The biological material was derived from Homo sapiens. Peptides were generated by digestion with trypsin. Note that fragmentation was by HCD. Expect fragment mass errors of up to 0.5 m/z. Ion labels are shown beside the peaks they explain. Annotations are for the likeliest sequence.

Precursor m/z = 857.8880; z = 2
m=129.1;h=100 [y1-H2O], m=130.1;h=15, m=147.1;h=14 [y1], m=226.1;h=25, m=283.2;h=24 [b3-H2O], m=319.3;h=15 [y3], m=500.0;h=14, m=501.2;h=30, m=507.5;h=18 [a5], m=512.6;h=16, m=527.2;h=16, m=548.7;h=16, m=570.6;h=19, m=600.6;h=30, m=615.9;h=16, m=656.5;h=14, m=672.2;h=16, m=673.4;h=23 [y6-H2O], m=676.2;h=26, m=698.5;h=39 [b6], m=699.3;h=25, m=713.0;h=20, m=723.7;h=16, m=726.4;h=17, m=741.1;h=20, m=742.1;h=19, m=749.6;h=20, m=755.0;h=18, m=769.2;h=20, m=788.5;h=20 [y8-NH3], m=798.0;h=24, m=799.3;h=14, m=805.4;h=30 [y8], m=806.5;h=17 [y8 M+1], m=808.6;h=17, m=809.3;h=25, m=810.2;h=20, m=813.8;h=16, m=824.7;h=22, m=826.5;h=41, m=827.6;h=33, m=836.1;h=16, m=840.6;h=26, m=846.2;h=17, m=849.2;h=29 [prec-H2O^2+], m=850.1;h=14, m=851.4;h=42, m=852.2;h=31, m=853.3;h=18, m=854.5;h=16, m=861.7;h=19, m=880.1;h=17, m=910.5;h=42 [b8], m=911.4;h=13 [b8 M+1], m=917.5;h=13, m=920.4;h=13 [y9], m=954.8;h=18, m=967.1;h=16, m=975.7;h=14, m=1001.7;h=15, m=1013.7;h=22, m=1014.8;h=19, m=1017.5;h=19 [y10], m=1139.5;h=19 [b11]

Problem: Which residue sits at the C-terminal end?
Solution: The residue is lysine (K).

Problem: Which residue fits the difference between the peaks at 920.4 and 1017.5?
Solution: Between the peaks lies a gap of 97.1, matching proline (P), for which the residue mass is 97.1.

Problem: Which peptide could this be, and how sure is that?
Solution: GRSSFYPDGGDQETAK, secure, 99%

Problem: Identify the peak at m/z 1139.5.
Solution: m/z: 1139.5 | Ion: b11 | Description: the first 11 residues (GRSSFYPDGGD), charge 1+